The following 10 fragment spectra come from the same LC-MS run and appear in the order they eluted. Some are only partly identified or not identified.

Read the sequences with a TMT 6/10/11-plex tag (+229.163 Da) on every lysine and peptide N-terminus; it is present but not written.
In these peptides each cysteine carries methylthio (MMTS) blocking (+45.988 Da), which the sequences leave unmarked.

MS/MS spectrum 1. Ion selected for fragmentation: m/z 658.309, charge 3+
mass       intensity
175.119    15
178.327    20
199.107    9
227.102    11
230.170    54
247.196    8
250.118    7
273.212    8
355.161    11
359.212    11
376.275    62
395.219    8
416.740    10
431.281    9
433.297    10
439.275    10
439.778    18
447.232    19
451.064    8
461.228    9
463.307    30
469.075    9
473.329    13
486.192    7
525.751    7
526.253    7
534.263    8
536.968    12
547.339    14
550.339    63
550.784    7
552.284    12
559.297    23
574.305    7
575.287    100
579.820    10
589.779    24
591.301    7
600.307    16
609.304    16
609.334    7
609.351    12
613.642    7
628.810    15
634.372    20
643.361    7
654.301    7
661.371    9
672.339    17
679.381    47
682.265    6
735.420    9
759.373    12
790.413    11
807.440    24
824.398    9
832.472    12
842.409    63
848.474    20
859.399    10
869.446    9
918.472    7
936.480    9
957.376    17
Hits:
- SS[Phospho]DTEQPSPTSGGGK - 0.50
- S[Phospho]SDTEQPSPTSGGGK - 0.20
- SSDT[Phospho]EQPSPTSGGGK - 0.15
These differ only in where the modification sits.
Species: Mus musculus
Fragment matches (top candidate):
- y1, 376.275
- cleaved tag, 230.170
- y5, 634.372
- b6, 957.376
- y4, 547.339
- y7, 832.472
- y6-H2O++, 359.212
- y7++, 416.740
- y2, 433.297
- b6-H3PO4, 859.399
- y6, 735.420
- b4-H2O, 682.265

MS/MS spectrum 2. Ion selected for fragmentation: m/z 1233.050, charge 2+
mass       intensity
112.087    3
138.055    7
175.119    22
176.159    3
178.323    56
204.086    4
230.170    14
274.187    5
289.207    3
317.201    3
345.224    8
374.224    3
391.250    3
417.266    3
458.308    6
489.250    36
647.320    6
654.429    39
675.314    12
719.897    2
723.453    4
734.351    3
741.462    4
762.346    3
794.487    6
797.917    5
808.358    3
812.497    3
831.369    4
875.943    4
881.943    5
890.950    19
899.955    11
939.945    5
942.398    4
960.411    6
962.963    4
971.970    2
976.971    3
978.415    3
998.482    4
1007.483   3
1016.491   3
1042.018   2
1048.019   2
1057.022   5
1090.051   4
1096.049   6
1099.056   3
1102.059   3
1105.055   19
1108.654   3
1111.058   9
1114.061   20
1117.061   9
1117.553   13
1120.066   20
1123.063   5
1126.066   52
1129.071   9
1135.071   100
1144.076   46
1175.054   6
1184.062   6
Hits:
- SGDGESSEGGS[Phospho]SARAS[Phospho]PVLAVR - 0.25
- SGDGESSEGGS[Phospho]S[Phospho]ARASPVLAVR - 0.20
- SGDGESS[Phospho]EGGSSARAS[Phospho]PVLAVR - 0.20
- SGDGESS[Phospho]EGGSS[Phospho]ARASPVLAVR - 0.20
These differ only in where the modification sits.
Species: Mus musculus
Fragment matches (top candidate):
- y6, 654.429
- b3, 489.250
- y1, 175.119
- cleaved tag, 230.170
- b5, 675.314
- y3, 345.224
- y8-H3PO4, 794.487
- y18++, 960.411
- a5, 647.320
- y4, 458.308
- prec-H3PO4++, 1184.062
- y19-H3PO4++, 939.945
- y2, 274.187
- b7-H2O, 831.369
- y7-H3PO4, 723.453
- a1, 289.207
- b6, 762.346
- a6, 734.351
- b8, 978.415
- b1, 317.201
- R-NH3 immonium, 112.087
- b2, 374.224
- y11-H3PO4, 1108.654

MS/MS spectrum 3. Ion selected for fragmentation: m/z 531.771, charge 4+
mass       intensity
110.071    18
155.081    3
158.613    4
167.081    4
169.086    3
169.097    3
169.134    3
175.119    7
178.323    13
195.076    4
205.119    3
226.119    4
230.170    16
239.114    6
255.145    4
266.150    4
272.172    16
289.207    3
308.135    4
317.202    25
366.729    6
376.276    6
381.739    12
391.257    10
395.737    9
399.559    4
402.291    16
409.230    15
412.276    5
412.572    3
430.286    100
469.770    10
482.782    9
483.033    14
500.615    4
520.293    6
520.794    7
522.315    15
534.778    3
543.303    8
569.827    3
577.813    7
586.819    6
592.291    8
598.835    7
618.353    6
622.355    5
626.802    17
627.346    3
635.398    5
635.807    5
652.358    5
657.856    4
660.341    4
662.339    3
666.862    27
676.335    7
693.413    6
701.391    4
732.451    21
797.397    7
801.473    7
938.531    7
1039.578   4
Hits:
- SLPPS[Phospho]PVTHS[Phospho]PLLHPR - 0.99
Calculated monoisotopic mass: 2123.0533 Da
Explained intensity: 57%
Species: Mus musculus
Fragment matches:
- b2, 430.286
- b1, 317.202
- y6, 732.451
- H immonium, 110.071
- y2, 272.172
- a2, 402.291
- cleaved tag, 230.170
- y4, 522.315
- y3, 409.230
- y8-H3PO4++, 469.770
- y9-H3PO4++ M+1, 520.794
- y7-H3PO4, 801.473
- y8-H3PO4, 938.531
- y1, 175.119
- y6++, 366.729
- internal-TH, 239.114
- y9-H3PO4++, 520.293
- y11-H3PO4++, 618.353
- b5-H3PO4, 693.413
- y5, 635.398
- b2-H2O, 412.276
- y9-H3PO4, 1039.578
- y2-NH3, 255.145
- y10-H3PO4++, 569.827
- a1, 289.207
- y3++, 205.119

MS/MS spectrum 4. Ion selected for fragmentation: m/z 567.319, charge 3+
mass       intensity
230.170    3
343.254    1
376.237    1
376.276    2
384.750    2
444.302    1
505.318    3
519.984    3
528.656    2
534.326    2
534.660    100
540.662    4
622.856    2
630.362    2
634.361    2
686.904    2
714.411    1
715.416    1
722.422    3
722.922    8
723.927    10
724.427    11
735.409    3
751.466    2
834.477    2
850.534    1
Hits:
- LTVS[Phospho]RVTEEK - 0.95
Calculated monoisotopic mass: 1698.9323 Da
Explained intensity: 69%
Species: Mus musculus
Fragment matches:
- prec-H3PO4+++, 534.660
- cleaved tag, 230.170
- y2, 505.318
- y4, 735.409
- y9-H3PO4++, 630.362
- b5-H3PO4++, 384.750
- y3, 634.361
- y1, 376.276
- y5, 834.477
- b1, 343.254
- b2, 444.302

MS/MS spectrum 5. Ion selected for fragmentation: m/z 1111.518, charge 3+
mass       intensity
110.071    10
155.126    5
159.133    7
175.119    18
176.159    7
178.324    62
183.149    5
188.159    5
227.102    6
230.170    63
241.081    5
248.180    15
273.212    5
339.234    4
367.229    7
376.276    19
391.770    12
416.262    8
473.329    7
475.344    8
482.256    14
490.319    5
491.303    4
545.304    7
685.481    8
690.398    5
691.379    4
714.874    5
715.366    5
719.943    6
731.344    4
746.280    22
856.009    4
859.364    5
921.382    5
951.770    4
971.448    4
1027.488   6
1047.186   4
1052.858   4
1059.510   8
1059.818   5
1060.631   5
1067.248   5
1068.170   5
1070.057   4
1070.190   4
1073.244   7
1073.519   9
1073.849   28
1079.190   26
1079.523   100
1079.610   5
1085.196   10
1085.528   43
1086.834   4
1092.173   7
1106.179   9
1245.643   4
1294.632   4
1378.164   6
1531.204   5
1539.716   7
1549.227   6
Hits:
- HDCDLLREQY[Phospho]EEEQESKAELQR - 0.85
- HDCDLLREQYEEEQES[Phospho]KAELQR - 0.05
These differ only in where the modification sits.
Calculated monoisotopic mass: 3331.5256 Da
Explained intensity: 22%
Species: Mus musculus
Fragment matches (top candidate):
- cleaved tag, 230.170
- b4, 746.280
- y1, 175.119
- b2, 482.256
- H immonium, 110.071
- y3, 416.262
- b1, 367.229
- y4, 545.304
- y7, 1060.631
- b5, 859.364
- a1, 339.234

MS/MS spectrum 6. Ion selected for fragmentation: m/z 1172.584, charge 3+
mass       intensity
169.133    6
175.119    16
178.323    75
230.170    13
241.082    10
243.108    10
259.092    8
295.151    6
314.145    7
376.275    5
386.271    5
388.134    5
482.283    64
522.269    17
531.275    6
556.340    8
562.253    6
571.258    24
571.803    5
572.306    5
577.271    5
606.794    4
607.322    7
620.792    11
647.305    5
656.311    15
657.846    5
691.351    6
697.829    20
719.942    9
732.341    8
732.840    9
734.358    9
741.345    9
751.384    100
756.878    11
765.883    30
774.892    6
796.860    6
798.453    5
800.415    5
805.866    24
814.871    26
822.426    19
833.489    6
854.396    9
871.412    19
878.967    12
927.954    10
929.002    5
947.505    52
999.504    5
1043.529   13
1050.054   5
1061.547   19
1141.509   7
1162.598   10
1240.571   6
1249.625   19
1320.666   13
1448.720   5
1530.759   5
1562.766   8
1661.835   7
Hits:
- RTS[Phospho]AETADVATSELLVNQASTNPVPGDGLHR - 0.65
- RT[Phospho]SAETADVATSELLVNQASTNPVPGDGLHR - 0.30
These differ only in where the modification sits.
Species: Mus musculus
Fragment matches (top candidate):
- y7, 751.384
- y4, 482.283
- y9, 947.505
- b13-H3PO4++, 765.883
- b13++, 814.871
- b8++, 571.258
- b13-H2O++, 805.866
- b11-H2O++, 697.829
- y10, 1061.547
- b14-H3PO4++, 822.426
- b14++, 871.412
- y12, 1249.625
- b8-H3PO4++, 522.269
- y1, 175.119
- b10++, 656.311
- cleaved tag, 230.170
- b8-H3PO4, 1043.529
- y13, 1320.666
- b15-H3PO4++, 878.967
- b9++, 620.792
- y11, 1162.598
- internal-NQ, 243.108
- b15++, 927.954
- y7-NH3, 734.358
- b5, 854.396
- b12-H2O++, 741.345
- y15, 1562.766
- b3-H3PO4, 556.340
- b8, 1141.509
- b10-H3PO4++, 607.322
- y16, 1661.835
- internal-NQA, 314.145
- b8-H2O++, 562.253
- y10++, 531.275
- b9, 1240.571
- y2-NH3, 295.151
- y14, 1448.720
- b11-H3PO4++, 657.846
- b1, 386.271
- b9-H3PO4++ M+1, 572.306
- internal-PGDGLH, 577.271
- b10-H2O++, 647.305
- b13-H3PO4, 1530.759
- b9-H3PO4++, 571.803

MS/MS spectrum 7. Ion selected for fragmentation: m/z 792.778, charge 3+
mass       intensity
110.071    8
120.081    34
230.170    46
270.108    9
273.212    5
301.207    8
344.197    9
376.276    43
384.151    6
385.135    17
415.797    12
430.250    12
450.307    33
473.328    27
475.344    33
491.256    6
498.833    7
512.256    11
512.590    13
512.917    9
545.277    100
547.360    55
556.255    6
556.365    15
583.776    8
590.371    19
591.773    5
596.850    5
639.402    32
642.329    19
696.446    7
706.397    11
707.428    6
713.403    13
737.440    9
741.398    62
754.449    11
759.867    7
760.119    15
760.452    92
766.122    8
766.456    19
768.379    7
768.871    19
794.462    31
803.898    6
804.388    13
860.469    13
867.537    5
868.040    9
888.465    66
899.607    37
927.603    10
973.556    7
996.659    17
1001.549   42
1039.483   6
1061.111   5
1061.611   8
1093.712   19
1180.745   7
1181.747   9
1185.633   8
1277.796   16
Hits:
- AEDPVFLPSPPS[Phospho]KPK - 0.99
Calculated monoisotopic mass: 2375.3110 Da
Explained intensity: 64%
Species: Mus musculus
Fragment matches:
- b3, 545.277
- b6, 888.465
- b5, 741.398
- y6-H3PO4++, 547.360
- cleaved tag, 230.170
- y1, 376.276
- b7, 1001.549
- y4-H3PO4, 899.607
- F immonium, 120.081
- y4-H3PO4++, 450.307
- y8-H3PO4++, 639.402
- y2, 473.328
- b4, 642.329
- y6-H3PO4, 1093.712
- y5-H3PO4, 996.659
- y8-H3PO4, 1277.796
- prec-H3PO4+++, 760.119
- a5, 713.403
- a6, 860.469
- y3++, 415.797
- b2, 430.250
- internal-PVF, 344.197
- y12-H3PO4++ M+1, 868.040
- y7-H3PO4 M+1, 1181.747
- b9, 1185.633
- b1, 301.207
- y5-H3PO4++, 498.833
- a7, 973.556
- y7-H3PO4, 1180.745
- a1, 273.212
- y12-H3PO4++, 867.537

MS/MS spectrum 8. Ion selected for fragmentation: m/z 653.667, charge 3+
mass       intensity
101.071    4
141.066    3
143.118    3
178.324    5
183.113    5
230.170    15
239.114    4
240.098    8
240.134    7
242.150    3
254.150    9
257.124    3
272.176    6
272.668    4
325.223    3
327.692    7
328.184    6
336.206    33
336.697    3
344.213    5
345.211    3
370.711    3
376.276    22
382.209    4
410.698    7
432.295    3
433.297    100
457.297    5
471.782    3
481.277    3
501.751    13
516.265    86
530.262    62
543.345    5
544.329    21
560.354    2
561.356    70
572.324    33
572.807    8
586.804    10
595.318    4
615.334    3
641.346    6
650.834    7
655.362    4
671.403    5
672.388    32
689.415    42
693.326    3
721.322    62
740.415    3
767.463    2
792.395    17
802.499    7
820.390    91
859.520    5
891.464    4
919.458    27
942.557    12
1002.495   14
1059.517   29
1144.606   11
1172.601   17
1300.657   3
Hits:
- NLDCVVT[Phospho]GLQQGK - 0.99
Calculated monoisotopic mass: 1957.9772 Da
Explained intensity: 66%
Species: Mus musculus
Fragment matches:
- y2, 433.297
- b5, 820.390
- y3, 561.356
- b4, 721.322
- y4, 689.415
- b3, 572.324
- y4-NH3, 672.388
- b8-H3PO4, 1059.517
- b6, 919.458
- y1, 376.276
- a3, 544.329
- b9-H3PO4, 1172.601
- a5, 792.395
- cleaved tag, 230.170
- b7-H3PO4, 1002.495
- y7-H3PO4, 942.557
- y5, 802.499
- b2, 457.297
- y4-H2O, 671.403
- y6, 859.520
- b1, 344.213
- y3-H2O, 543.345
- Q immonium, 101.071
- y3-NH3++, 272.668
- a6, 891.464
- internal-QQ, 257.124
- y7-H3PO4++, 471.782
- y4++, 345.211
- internal-LQ, 242.150
- y4-NH3++, 336.697
- a4, 693.326
- b10-H3PO4, 1300.657

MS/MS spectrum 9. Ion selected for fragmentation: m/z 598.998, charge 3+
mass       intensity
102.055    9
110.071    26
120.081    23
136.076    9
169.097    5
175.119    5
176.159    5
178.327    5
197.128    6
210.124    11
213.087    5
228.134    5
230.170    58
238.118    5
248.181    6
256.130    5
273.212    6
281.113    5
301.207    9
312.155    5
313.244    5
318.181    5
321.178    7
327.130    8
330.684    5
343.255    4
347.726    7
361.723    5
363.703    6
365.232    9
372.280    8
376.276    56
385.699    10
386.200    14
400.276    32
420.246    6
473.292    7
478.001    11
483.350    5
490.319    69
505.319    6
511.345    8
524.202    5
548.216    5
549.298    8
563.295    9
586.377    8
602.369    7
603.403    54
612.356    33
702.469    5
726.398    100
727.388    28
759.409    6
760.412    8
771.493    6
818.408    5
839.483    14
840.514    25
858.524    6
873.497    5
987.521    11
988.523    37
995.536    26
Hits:
- GLPDNISS[Phospho]VLNK - 0.70
- GLPDNIS[Phospho]SVLNK - 0.30
These differ only in where the modification sits.
Species: Mus musculus
Fragment matches (top candidate):
- b5, 726.398
- y2, 490.319
- cleaved tag, 230.170
- y1, 376.276
- y3, 603.403
- b4, 612.356
- b2, 400.276
- b8-H3PO4, 995.536
- b6, 839.483
- a2, 372.280
- y3-NH3, 586.377
- internal-PDN, 327.130
- y2-NH3, 473.292
- y6-H3PO4, 858.524
- y5-H3PO4, 771.493
- internal-NI, 228.134
- y4, 702.469
- internal-PD, 213.087

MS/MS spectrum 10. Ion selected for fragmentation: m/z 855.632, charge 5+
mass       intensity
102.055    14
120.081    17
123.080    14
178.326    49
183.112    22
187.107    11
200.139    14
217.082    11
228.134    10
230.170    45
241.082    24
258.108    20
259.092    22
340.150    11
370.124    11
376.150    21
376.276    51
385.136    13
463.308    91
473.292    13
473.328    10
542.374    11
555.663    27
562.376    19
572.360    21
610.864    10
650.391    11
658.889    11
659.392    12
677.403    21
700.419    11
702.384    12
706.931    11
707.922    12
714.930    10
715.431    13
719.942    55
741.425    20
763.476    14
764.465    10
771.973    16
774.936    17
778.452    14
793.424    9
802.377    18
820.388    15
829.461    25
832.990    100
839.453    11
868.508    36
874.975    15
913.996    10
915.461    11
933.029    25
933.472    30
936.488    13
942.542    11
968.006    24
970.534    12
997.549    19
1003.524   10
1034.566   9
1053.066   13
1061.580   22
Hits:
- VGSVQELSELSETVLETLHDAM[Oxidation]HETLCPGVTDVSK - 0.90
Calculated monoisotopic mass: 4273.1210 Da
Explained intensity: 27%
Species: Mus musculus
Fragment matches:
- y2, 463.308
- y1, 376.276
- cleaved tag, 230.170
- b6, 829.461
- b4, 572.360
- y4, 677.403
- y3, 562.376
- y5, 778.452
- E immonium, 102.055
- b3, 473.292
- y4-H2O, 659.392
- b7, 942.542
- b5, 700.419

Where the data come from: The material is from Mus musculus. Recorded for this sample: strain: C57BL/6J; material: quadriceps muscle; extract: TiO2 phosphopeptide enrichment (acetyl-lysine flow-through); sex: male; mixed groups: young, aged, aged + Corylin, pooled reference. Proteins were cut into peptides with trypsin. Instrument: Orbitrap Fusion Lumos.